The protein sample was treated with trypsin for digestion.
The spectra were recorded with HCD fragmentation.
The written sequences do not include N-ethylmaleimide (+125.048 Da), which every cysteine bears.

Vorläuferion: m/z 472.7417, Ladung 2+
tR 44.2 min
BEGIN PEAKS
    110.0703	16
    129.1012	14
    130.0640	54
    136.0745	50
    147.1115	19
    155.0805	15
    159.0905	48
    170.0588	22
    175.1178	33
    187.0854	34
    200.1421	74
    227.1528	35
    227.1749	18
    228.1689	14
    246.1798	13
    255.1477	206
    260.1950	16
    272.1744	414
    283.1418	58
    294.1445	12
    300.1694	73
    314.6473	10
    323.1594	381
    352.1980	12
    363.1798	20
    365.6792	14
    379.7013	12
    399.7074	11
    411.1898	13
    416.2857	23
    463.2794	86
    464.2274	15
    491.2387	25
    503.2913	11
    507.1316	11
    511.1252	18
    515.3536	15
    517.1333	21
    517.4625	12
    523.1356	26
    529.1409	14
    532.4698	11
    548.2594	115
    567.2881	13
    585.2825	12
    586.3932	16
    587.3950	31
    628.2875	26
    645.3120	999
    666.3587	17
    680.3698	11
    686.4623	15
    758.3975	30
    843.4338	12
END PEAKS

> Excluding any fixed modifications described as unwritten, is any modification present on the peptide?
No, nothing to report.

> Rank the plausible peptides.
WLPGQGMR
Match confidence: 99%

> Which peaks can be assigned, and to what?
| m/z | ion |
|---|---|
| 175.1178 | y1 |
| 363.1798 | y3 |
| 491.2387 | y4 |
| 548.2594 | y5 |
| 645.3120 | y6 |
| 323.1594 | y6²⁺ |
| 758.3975 | y7 |
| 379.7013 | y7²⁺ |
| 300.1694 | b2 |
| 628.2875 | y6-NH3 |
| 314.6473 | y6-NH3²⁺ |
| 272.1744 | a2 |
| 464.2274 | parent-NH3²⁺ |
| 155.0805 | internal PG |
| 283.1418 | internal PGQ |
| 159.0905 | imm(W) |

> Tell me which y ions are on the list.
y1, y3, y4, y5, y6 and y7.

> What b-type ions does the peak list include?
b2.

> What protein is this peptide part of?
Pre-mRNA-splicing factor RBM22/SLT11 (Rt10032_c08g3659, A0A511KH07, Rhodotorula toruloides), residues 54 to 61 (other genes whose proteins hold it: 2).